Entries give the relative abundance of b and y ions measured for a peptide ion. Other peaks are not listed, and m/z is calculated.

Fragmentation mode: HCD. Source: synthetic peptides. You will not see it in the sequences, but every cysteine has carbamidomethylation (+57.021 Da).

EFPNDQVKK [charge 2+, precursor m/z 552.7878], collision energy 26
'147.113','5' (y1)
'275.208','3' (y2)
'277.118','10' (b2)
'366.206','1' (y6^2+)
'374.276','1' (y3)
'414.732','100' (y7^2+)
'488.267','9' (y8^2+)
'502.335','4' (y4)
'617.362','3' (y5)
'731.405','5' (y6)
'828.457','63' (y7)
'958.463','1' (b8)

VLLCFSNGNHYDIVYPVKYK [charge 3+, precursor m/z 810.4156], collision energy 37
'147.113','17' (y1)
'213.160','100' (b2)
'310.176','44' (y2)
'326.244','5' (b3)
'438.271','38' (y3)
'537.340','5' (y4)
'634.392','58' (y5)
'797.456','22' (y6)
'855.436','3' (y14^2+)
'896.524','6' (y7)
'898.952','4' (y15^2+)
'972.486','6' (y16^2+)
'1009.608','4' (y8)
'1052.501','3' (y17^2+)
'1124.635','7' (y9)
'1287.698','7' (y10)
'1420.631','9' (b12)
'1424.757','4' (y11)

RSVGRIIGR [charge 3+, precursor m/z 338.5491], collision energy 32
'172.108','14' (b3^2+)
'173.116','1' (y3^2+)
'175.119','48' (y1)
'232.140','57' (y2)
'244.140','12' (b2)
'278.669','51' (b5^2+)
'307.708','4' (y5^2+)
'335.211','9' (b6^2+)
'336.219','9' (y6^2+)
'343.209','21' (b3)
'345.224','83' (y3)
'385.753','22' (y7^2+)
'391.753','6' (b7^2+)
'400.230','39' (b4)
'420.264','18' (b8^2+)
'429.269','100' (y8^2+)
'458.309','46' (y4)
'614.410','3' (y5)
'671.431','2' (y6)

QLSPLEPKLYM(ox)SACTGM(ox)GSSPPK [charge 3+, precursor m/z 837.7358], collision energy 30
'147.113','7' (y1)
'242.150','70' (b2)
'244.166','25' (y2)
'329.182','41' (b3)
'341.218','100' (y3)
'428.250','14' (y4)
'572.304','14' (y6)
'668.361','5' (b6)
'719.339','7' (y7)
'776.361','19' (y8)
'877.408','24' (y9)
'922.423','29' (y17^2+)
'986.944','5' (y18^2+)
'1037.439','23' (y10)
'1092.013','20' (y20^2+)
'1108.476','7' (y11)
'1135.529','16' (y21^2+)
'1195.508','12' (y12)
'1342.544','6' (y13)

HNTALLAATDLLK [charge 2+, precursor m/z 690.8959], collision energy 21
'147.113','22' (y1)
'252.109','100' (b2)
'260.197','16' (y2)
'353.157','23' (b3)
'373.281','18' (y3)
'424.194','17' (b4)
'488.308','7' (y4)
'504.759','7' (b10^2+)
'537.278','32' (b5)
'561.301','16' (b11^2+)
'589.356','5' (y5)
'617.843','9' (b12^2+)
'622.366','6' (y12^2+)
'650.362','33' (b6)
'660.393','18' (y6)
'721.399','13' (b7)
'731.430','32' (y7)
'792.436','7' (b8)
'844.514','32' (y8)
'893.484','7' (b9)
'1008.511','22' (b10)
'1028.635','29' (y10)
'1121.595','19' (b11)
'1129.683','92' (y11)
'1234.679','17' (b12)
'1243.726','57' (y12)

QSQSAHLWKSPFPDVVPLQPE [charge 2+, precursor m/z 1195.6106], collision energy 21
'245.113','5' (y2)
'373.172','4' (y3)
'502.226','1' (b5)
'583.309','67' (y5)
'639.284','3' (b6)
'682.377','7' (y6)
'752.369','8' (b7)
'781.445','3' (y7)
'854.926','2' (b15^2+)
'904.460','8' (b16^2+)
'938.448','6' (b8)
'952.986','2' (b17^2+)
'993.525','9' (y9)
'1009.528','7' (b18^2+)
'1024.036','2' (y18^2+)
'1066.543','7' (b9)
'1073.558','100' (b19^2+)
'1131.581','1' (y20^2+)
'1153.575','5' (b10)
'1237.646','7' (y11)
'1324.678','5' (y12)
'1397.696','6' (b12)
'1452.773','4' (y13)
'1609.776','3' (b14)
'1638.853','4' (y14)
'1708.844','2' (b15)
'1807.913','23' (b16)

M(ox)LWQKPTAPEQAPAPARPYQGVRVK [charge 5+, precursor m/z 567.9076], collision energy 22
'261.127','6' (b2)
'424.251','12' (y11^3+)
'447.206','5' (b3)
'451.234','1' (b7^2+)
'480.281','62' (y13^3+)
'486.752','8' (b8^2+)
'503.960','8' (y14^3+)
'535.279','3' (b9^2+)
'575.265','4' (b4)
'599.800','18' (b10^2+)
'622.011','23' (y17^3+)
'635.873','63' (y11^2+)
'645.690','1' (y18^3+)
'663.829','33' (b11^2+)
'671.391','10' (y12^2+)
'699.348','31' (b12^2+)
'703.360','2' (b5)
'711.724','2' (y20^3+)
'719.917','100' (y13^2+)
'755.436','9' (y14^2+)
'783.393','2' (b14^2+)
'972.497','11' (b8)

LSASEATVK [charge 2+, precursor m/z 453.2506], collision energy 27
'147.113','15' (y1)
'201.123','42' (b2)
'246.181','4' (y2)
'347.229','4' (y3)
'353.193','3' (y7^2+)
'359.193','3' (b4)
'418.266','5' (y4)
'547.309','8' (y5)
'634.341','31' (y6)
'705.378','98' (y7)
'792.410','100' (y8)

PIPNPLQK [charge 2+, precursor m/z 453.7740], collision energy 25
'147.113','2' (y1)
'211.144','36' (b2)
'275.171','1' (y2)
'348.706','25' (y6^2+)
'405.248','2' (y7^2+)
'422.240','2' (b4)
'485.308','7' (y4)
'519.293','1' (b5)
'599.351','1' (y5)
'696.404','100' (y6)
'809.488','2' (y7)

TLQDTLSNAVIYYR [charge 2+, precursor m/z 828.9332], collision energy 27
'175.119','13' (y1)
'215.139','28' (b2)
'338.182','22' (y2)
'343.198','15' (b3)
'458.225','16' (b4)
'501.246','64' (y3)
'549.801','1' (y9^2+)
'559.272','15' (b5)
'600.325','1' (y10^2+)
'614.330','49' (y4)
'672.356','7' (b6)
'713.398','43' (y5)
'721.867','16' (y12^2+)
'759.388','3' (b7)
'784.435','20' (y6)
'873.431','1' (b8)
'898.478','35' (y7)
'944.468','8' (b9)
'985.510','100' (y8)
'1043.537','5' (b10)
'1098.594','45' (y9)
'1156.621','3' (b11)
'1199.642','29' (y10)
'1314.669','53' (y11)
'1442.727','20' (y12)